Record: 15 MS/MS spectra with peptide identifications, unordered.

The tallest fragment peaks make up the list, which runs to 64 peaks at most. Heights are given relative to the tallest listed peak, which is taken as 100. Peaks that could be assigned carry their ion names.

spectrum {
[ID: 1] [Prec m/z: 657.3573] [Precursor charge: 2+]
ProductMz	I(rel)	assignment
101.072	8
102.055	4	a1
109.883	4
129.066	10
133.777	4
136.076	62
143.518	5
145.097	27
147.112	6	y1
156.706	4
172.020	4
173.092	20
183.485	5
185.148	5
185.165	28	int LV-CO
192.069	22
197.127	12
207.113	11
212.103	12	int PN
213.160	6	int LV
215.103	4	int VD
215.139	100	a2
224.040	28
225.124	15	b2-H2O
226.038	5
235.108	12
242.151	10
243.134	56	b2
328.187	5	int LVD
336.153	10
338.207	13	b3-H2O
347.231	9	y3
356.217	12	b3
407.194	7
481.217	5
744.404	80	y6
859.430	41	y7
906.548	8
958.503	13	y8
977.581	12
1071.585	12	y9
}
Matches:
* EILVDPNWTVK - 99%

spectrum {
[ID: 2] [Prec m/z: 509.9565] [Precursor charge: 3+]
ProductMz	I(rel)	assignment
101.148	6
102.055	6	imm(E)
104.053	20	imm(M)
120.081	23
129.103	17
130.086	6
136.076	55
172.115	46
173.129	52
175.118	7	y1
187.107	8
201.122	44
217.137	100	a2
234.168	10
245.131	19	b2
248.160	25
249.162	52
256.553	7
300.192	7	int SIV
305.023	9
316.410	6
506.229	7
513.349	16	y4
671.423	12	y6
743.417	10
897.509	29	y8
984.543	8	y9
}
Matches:
* MISIVSPESAPIKR - 90%

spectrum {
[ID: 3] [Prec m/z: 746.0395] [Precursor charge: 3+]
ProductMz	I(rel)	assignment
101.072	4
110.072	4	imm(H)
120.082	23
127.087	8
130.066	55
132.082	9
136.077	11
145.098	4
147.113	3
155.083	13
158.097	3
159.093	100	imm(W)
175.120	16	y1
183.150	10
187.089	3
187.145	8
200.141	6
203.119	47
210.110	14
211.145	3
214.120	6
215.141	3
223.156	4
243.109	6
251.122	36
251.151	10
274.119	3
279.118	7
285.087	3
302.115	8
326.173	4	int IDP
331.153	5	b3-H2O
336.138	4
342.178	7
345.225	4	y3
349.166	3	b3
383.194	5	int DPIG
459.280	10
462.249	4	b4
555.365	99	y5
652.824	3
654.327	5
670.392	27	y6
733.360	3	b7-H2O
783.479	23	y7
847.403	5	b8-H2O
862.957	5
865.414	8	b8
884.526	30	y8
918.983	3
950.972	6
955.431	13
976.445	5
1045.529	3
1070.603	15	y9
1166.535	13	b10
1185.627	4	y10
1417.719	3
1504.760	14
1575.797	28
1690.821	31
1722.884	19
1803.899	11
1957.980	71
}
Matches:
* NPHLTTSNWDWTIDPIGLR - 99%

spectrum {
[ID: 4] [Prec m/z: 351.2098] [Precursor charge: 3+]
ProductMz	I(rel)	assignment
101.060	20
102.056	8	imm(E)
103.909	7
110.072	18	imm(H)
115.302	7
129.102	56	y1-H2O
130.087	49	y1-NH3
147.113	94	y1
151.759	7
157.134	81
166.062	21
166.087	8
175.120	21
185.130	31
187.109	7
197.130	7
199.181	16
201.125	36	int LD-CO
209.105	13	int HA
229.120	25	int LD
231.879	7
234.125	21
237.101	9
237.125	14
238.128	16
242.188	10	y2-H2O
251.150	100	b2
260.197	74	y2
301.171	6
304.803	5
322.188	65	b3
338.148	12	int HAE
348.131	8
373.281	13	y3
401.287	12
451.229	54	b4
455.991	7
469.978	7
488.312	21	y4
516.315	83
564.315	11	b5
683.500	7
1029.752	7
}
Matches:
* LHAELDILK - 99%

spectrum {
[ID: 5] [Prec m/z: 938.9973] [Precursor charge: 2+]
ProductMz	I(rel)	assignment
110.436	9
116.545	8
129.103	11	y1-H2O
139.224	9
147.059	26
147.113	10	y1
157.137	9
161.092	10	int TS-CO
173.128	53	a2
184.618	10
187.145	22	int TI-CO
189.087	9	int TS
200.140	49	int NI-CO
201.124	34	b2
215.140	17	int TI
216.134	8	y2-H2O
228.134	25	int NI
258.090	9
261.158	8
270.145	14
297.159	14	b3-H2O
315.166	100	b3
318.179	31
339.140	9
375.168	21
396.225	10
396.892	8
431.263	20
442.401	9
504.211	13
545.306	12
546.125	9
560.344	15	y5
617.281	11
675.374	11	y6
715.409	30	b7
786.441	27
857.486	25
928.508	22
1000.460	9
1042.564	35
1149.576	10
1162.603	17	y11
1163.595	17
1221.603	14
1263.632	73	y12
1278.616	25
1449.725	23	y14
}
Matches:
* TVNISVTSADTIDNVISK - 90%

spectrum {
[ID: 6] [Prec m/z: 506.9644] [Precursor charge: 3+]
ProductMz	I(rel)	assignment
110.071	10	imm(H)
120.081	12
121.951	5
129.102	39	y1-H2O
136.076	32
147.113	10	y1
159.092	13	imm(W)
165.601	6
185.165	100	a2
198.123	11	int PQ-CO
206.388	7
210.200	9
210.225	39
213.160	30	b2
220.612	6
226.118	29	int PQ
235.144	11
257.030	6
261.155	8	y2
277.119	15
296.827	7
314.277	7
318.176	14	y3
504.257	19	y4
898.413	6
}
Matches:
* VLPQLHTLLWGNK - 90%

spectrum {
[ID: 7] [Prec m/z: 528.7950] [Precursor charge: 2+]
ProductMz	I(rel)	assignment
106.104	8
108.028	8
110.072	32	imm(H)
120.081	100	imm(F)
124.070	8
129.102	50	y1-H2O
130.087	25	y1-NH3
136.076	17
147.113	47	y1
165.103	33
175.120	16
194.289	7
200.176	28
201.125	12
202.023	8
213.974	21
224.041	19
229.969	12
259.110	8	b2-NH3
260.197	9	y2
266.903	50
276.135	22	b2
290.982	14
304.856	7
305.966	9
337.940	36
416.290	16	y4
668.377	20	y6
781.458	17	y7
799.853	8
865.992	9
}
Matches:
* FQLHDGVLK - 99%

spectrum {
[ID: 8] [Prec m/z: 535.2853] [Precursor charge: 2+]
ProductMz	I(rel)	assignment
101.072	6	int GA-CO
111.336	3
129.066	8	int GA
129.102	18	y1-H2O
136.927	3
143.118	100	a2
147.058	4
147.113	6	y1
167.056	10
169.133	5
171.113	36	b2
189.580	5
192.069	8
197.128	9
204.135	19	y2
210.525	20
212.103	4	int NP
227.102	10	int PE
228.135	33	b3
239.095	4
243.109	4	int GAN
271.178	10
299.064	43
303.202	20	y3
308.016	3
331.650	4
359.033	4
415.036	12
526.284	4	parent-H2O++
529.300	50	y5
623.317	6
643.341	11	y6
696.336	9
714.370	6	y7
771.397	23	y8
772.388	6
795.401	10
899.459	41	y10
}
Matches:
* GLGAGANPEVGK - 99%

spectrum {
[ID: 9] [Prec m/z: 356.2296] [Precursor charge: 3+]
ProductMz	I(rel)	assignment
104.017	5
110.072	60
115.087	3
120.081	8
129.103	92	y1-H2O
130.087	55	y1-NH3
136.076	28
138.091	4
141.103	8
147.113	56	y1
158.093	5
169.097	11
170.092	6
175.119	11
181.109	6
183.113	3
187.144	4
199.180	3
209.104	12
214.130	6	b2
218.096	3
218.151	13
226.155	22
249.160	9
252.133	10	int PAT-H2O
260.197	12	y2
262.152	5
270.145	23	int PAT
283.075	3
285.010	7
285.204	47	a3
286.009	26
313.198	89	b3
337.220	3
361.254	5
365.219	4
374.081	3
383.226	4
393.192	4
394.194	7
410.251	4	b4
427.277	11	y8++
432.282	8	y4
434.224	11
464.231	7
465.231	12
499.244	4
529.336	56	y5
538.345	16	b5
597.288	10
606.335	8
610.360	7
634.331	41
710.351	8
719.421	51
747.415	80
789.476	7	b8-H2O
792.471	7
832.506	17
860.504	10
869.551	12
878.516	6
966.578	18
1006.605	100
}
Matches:
* RGVPKPATIK - 99%

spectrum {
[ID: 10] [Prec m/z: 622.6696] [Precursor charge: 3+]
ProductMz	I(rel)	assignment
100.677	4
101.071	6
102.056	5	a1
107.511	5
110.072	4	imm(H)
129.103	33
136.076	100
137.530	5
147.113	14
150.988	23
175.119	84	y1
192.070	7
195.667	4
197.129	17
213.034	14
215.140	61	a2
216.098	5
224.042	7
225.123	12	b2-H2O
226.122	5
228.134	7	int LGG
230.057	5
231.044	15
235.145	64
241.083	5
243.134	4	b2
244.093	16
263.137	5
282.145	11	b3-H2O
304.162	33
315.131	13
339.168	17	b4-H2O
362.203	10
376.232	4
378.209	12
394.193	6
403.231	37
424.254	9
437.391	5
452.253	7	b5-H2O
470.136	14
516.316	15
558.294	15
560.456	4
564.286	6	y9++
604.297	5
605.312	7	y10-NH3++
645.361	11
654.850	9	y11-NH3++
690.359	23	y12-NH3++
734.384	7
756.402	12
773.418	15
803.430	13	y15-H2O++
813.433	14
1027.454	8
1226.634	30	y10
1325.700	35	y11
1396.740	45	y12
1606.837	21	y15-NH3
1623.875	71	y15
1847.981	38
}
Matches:
* ELGGLAVVGTERHESRR - 90%

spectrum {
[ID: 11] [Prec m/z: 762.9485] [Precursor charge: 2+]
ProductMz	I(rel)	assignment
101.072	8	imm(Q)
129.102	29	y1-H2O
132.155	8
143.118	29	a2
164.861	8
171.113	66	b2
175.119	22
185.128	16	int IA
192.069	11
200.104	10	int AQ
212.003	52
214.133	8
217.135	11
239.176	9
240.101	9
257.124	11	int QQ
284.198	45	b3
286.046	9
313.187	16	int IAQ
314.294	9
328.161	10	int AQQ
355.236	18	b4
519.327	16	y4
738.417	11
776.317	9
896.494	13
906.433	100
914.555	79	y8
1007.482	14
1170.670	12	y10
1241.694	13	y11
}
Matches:
* AVIAQQPINAPFKK - 90%

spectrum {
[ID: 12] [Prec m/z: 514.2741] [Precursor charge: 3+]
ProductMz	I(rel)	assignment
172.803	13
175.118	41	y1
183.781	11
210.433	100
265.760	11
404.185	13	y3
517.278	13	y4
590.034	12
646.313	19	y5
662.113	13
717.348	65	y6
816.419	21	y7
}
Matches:
* QAGIAANVVAEINDR - 90%

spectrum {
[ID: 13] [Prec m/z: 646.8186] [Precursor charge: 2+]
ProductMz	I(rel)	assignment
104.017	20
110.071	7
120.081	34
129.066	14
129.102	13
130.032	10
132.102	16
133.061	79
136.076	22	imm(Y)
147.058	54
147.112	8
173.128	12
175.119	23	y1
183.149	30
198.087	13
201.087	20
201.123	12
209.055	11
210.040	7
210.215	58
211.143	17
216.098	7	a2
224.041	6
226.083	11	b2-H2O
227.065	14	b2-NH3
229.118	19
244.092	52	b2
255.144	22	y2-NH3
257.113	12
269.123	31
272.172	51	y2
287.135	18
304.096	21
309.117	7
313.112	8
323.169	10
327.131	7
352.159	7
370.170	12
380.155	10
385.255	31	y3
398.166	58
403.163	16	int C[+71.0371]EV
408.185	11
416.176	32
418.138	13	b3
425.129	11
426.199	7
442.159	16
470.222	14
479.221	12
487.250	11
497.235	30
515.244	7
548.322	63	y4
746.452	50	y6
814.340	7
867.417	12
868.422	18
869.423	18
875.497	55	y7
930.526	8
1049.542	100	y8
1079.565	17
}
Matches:
* DQC[+71.0371]EVVYLPR - 90%

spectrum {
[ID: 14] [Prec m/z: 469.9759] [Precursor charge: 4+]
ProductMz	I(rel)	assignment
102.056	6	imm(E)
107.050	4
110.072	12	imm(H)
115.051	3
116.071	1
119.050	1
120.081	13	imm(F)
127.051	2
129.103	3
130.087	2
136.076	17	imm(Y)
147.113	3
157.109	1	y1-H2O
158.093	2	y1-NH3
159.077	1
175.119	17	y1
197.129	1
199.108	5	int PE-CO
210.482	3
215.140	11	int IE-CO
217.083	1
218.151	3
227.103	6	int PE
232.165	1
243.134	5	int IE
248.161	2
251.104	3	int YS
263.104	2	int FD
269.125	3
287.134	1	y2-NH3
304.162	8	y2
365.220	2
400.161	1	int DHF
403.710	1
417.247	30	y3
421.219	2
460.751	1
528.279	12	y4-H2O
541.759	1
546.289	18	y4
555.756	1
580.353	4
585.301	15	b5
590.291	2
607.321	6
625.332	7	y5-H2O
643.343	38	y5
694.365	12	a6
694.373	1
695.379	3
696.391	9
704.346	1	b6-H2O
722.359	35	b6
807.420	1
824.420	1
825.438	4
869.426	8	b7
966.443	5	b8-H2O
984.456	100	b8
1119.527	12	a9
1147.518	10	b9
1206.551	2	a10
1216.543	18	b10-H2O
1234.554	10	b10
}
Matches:
* RAIEDHFDYSPELER - 99%

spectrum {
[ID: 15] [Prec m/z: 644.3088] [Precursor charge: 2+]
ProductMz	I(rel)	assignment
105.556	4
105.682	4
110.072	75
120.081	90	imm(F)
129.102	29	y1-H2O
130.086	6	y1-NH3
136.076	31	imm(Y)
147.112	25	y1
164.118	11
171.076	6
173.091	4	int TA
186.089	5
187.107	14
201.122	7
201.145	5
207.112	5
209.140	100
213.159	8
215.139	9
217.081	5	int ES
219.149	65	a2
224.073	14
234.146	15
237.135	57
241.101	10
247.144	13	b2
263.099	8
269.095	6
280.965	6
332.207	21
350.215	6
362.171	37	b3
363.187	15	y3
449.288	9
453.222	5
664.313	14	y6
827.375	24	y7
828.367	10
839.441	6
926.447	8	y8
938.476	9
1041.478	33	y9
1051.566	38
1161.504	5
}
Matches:
* VFDVYTAESEK - 99%

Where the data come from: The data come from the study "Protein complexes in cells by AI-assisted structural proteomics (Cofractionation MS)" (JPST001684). The sample was sourced from Bacillus subtilis subsp. subtilis str. 168. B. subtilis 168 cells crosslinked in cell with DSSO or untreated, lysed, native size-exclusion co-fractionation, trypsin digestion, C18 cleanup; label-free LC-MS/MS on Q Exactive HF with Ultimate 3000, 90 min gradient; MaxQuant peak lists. Proteins were digested with trypsin.